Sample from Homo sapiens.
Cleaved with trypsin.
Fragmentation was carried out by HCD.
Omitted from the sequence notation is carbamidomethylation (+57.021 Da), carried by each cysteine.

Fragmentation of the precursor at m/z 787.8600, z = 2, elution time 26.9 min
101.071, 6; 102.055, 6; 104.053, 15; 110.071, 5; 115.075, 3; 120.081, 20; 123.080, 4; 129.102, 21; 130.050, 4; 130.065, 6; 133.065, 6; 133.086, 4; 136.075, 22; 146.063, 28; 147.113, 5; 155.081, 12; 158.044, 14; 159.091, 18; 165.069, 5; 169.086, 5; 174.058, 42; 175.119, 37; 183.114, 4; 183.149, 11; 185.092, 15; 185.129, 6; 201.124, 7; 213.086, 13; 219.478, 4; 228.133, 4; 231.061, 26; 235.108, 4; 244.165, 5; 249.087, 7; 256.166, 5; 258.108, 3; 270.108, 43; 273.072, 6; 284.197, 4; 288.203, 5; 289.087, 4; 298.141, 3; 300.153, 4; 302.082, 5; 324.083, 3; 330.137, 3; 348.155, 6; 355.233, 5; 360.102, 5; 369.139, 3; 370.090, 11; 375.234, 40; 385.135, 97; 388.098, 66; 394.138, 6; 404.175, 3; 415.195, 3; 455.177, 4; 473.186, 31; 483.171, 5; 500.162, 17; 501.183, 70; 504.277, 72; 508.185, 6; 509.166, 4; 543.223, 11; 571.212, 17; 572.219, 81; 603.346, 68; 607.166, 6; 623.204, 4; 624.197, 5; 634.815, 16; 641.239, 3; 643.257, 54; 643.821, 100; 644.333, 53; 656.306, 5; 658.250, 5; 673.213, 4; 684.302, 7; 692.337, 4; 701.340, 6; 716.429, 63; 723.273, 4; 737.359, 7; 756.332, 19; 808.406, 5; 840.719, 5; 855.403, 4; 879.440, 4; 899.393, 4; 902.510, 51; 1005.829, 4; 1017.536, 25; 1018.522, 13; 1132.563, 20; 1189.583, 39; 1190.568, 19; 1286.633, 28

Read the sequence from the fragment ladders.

The precursor m/z of 787.8600 at charge 2+ translates to a neutral mass of 1573.705 Da.

Reading the y ions from the C-terminus, with water plus a proton (19.018) as the start:
y1 175.119: +156.101 = R
y2 288.203: +113.084 = L/I
y3 375.234: +87.031 = S
y4 504.277: +129.043 = E
y5 603.346: +99.069 = V
y6 716.429: +113.083 = L/I
y7 902.510: +186.081 = W
y8 1017.536: +115.026 = D
y9 1132.563: +115.027 = D
y10 1189.583: +57.020 = G
y11 1286.633: +97.050 = P
From the last y ion up to MH+: 288.08 = possibly C(+57.02) + Q

b series (read from the N-terminus; start 1.007, a proton):
b1 174.058: +173.051 = M with the terminal +42.01
b2 289.087: +115.029 = D
b ion 673.213: +384.126 = a gap, left open

The peptide matched here is [Acetyl]-MDPGDDWLVESLR; its mass is calculated as 1573.708 Da. These steps cannot tell L from I.

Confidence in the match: very strong, 99%
What each peak is: y1 +R = 175.119 | y2 +L = 288.203 | y3 +S = 375.234 | y4 +E = 504.277 | y5 +V = 603.346 | y6 +L = 716.429 | y7 +W = 902.510 | y8 +D = 1017.536 | y9 +D = 1132.563 | y10 +G = 1189.583 | y11 +P = 1286.633 | y11++ = 643.821 | y12++ +D = 701.340 | b1 +[Acetyl]-M = 174.058 | b2 +D = 289.087 | b6 = 673.213 | y11-H2O++ = 634.815 | y12-H2O++ = 692.337 | a1 = 146.063 | PG internal = 155.081 | SL-H2O internal = 183.114 | DP-CO internal = 185.092 | SL internal = 201.124 | DP internal = 213.086 | DD internal = 231.061 | DPG internal = 270.108 | DPGD internal = 385.135 | DWL internal = 415.195 | PGDDW internal = 571.212 | PGDDWL internal = 684.302 | immonium E = 102.055 | immonium M = 104.053 | immonium W = 159.091